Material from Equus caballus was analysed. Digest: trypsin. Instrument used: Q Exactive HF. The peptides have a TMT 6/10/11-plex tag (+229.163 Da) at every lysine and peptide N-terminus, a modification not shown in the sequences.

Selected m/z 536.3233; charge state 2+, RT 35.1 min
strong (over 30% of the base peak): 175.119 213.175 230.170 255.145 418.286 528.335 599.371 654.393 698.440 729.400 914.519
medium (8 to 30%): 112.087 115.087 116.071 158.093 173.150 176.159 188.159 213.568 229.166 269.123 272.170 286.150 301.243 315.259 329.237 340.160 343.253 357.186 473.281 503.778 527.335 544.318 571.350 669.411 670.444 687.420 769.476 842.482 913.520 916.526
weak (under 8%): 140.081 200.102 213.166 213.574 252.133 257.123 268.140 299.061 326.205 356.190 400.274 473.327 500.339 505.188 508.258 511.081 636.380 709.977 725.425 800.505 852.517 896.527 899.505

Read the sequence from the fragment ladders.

The precursor appears at m/z 536.3233 with charge 2+; its neutral mass is 1070.632 Da.

y series (read from the C-terminus; start 19.018, water plus a proton):
y1 175.119: +156.101 = R
y? 473.281: +298.162 = a stretch that the mass alone does not identify
y? 544.318: +71.037 = A
y? 729.400: +185.082 = tentatively A + N, or G + Q, order unknown
From: last y ion; to: whole peptide (MH+); difference: 342.24 = L/I with the terminal +229.16

b series (read from the N-terminus; start 1.007, a proton):
b1 343.253: +342.246 = L/I with the terminal +229.16
b2 400.274: +57.021 = G
b3 528.335: +128.061 = Q
b4 599.371: +71.036 = A
b5 698.440: +99.069 = V
b6 769.476: +71.036 = A
Delta mass, final b ion to full peptide (MH+ minus water): 284.15 = tentatively Q + R, order unknown

Between the cleavages of b 769.476 and y 175.119, by the precursor mass: 128.05 = Q

The peptide comes out as IGQAVAQR, calculated mass 1070.640 Da. Caveat: nothing in these steps tells L from I.

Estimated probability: 0.99
Fragment ions:
  112.09 imm R-NH3
  158.09 y1-NH3+
  175.12 y1+
  230.17 whole tag
  257.12 internal-GQA
  286.15 y2-NH3+
  315.26 a1+
  343.25 b1+
  356.19 internal-GQAV
  357.19 y3-NH3+
  400.27 b2+
  473.28 y4+
  500.34 a3+
  528.34 b3+
  544.32 y5+
  599.37 b4+
  670.44 a5+
  698.44 b5+
  729.40 y7+
  769.48 b6+